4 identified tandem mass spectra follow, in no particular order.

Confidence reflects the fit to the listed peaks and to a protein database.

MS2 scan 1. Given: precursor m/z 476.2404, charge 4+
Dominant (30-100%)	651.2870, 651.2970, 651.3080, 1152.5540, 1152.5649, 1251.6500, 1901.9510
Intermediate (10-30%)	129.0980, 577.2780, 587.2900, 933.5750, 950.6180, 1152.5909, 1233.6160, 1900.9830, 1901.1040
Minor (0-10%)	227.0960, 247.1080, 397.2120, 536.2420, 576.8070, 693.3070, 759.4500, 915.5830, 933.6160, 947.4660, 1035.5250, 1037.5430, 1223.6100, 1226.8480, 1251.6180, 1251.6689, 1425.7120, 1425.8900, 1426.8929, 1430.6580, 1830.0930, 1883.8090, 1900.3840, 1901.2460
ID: STKKSVQYDDVPEYKD
Certainty: highly likely
Fragment annotation:
ion	m/z
y4-H2O	536.2420
y5	651.2970
b7	759.4500
b9	1037.5430
b10	1152.5540
b11-H2O	1233.6160
b11	1251.6180

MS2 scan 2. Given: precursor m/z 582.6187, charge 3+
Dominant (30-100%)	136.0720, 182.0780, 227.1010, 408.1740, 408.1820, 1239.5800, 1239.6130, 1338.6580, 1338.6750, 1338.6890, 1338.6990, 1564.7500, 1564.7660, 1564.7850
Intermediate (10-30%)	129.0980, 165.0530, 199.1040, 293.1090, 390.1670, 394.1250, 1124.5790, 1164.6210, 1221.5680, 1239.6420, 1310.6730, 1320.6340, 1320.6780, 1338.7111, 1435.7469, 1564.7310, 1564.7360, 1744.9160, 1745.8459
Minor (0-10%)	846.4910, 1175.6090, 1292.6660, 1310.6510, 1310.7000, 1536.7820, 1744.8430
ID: SSTKKSVQYDDVPEY
Certainty: highly likely
Fragment annotation:
ion	m/z
y1	182.0780
y2-H2O	293.1090
y3-H2O	390.1670
internal YDD	394.1250
y3	408.1740
b8	846.4910
b10	1124.5790
b11-H2O	1221.5680
b11	1239.5800
a12	1310.6510
b12-H2O	1320.6340
b12	1338.6580
b13	1435.7469
b14	1564.7500
precursor	1745.8459

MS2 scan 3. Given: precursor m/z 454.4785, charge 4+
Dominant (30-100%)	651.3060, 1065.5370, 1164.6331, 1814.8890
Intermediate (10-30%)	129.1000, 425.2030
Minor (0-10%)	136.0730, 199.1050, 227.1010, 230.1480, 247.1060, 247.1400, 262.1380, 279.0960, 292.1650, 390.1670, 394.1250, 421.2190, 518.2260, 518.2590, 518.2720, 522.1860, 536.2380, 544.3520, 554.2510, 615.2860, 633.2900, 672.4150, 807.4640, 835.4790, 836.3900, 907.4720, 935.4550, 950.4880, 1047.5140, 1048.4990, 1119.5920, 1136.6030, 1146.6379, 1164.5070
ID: TKKSVQYDDVPEYKD
Certainty: almost certain
Fragment annotation:
ion	m/z
imm(Y)	136.0730
internal PE	227.1010
b2	230.1480
y2	262.1380
internal YD	279.0960
internal YK	292.1650
internal PEY	390.1670
internal YDD	394.1250
b11^3	421.2190
y3	425.2030
internal PEYK	518.2720
internal QYDD	522.1860
y4-H2O	536.2380
b5	544.3520
y4	554.2510
y5-H2O	633.2900
y5	651.3060
b6	672.4150
b7	835.4790
b8	950.4880
b9-H2O	1047.5140
b9-NH3	1048.4990
b9	1065.5370
a10	1136.6030
b10	1164.6331
precursor	1814.8890

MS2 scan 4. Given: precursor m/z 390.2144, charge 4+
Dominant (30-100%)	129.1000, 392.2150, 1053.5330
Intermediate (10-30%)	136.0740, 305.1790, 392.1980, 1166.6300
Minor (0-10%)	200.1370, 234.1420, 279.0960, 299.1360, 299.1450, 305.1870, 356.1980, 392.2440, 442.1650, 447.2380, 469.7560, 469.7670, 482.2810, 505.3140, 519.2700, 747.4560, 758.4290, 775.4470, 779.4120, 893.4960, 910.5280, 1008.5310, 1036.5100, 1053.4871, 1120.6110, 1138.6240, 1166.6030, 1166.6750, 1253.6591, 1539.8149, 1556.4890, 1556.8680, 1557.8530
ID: KKNLQYYDISAKS
Certainty: highly likely
Fragment annotation:
ion	m/z
b2^2	129.1000
imm(Y)	136.0740
internal AK	200.1370
y2	234.1420
internal YD	279.0960
y3	305.1790
internal NLQ	356.1980
y7^2	392.1980
y4	392.2150
internal YYD	442.1650
b7^2	469.7560
y5	505.3140
a6	747.4560
b6-NH3	758.4290
b6	775.4470
precursor^2	779.4120
b8-NH3	1036.5100
b8	1053.5330
a9	1138.6240
b9	1166.6300
b10	1253.6591

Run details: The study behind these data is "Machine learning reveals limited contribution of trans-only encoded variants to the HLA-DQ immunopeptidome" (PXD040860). The specimen is from Homo sapiens. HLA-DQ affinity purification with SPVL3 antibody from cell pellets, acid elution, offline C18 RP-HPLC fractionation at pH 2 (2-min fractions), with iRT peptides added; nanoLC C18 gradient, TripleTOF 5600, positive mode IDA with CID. Undigested sample; no protease applied. Recorded on TripleTOF 5600.